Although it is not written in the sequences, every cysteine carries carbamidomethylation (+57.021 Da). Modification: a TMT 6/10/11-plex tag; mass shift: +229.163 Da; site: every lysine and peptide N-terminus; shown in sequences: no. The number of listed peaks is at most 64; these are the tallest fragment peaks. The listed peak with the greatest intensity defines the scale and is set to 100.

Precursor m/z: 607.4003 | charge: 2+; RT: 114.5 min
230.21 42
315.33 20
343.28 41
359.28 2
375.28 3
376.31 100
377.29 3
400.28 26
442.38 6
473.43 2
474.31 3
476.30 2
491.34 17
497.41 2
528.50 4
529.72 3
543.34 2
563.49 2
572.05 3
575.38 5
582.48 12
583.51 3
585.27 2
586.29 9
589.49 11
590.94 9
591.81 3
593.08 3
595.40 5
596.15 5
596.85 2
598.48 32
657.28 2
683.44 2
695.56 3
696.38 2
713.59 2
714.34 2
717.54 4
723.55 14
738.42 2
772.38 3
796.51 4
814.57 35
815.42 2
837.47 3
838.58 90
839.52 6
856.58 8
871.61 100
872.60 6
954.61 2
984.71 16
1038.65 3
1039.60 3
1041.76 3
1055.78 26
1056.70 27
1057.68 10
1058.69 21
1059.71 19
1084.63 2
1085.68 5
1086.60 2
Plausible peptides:
- IGPIIDK (0.80)
- IGPLLDK (0.15)
Measured neutral mass: 1212.786 Da
Annotation (top candidate):
- a1, 315.33
- b1, 343.28
- y1, 376.31
- y1 isotope, 377.29
- b2, 400.28
- y2-NH3, 474.31
- y2, 491.34
- b3, 497.41
- a4, 582.48
- precursor-H2O++, 598.48
- a5, 695.56
- y4, 717.54
- b5, 723.55
- y5-H2O, 796.51
- y5, 814.57
- y5 isotope, 815.42
- b6, 838.58
- b6 isotope, 839.52
- y6, 871.61
- y6 isotope, 872.60

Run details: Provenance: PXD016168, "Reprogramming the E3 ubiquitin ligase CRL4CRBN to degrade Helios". Sample source (organism): Homo sapiens. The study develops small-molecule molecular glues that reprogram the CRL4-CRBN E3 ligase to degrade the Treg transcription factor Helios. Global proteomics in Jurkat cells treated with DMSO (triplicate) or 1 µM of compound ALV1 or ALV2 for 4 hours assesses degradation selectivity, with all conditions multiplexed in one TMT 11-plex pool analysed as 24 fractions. Sample details: run type: fraction series; strain: Jurkat; material: cells; health: T-cell acute lymphoblastic leukemia cell line; time: 4 hours; tmt channels: vehicle (DMSO) x3, ALV1 1 µM, ALV2 1 µM; fraction: 10. Enzymatic digestion was performed using trypsin. Spectra were recorded on Orbitrap Fusion Lumos using CID fragmentation. MS2 resolution: low (0.5 m/z tolerance).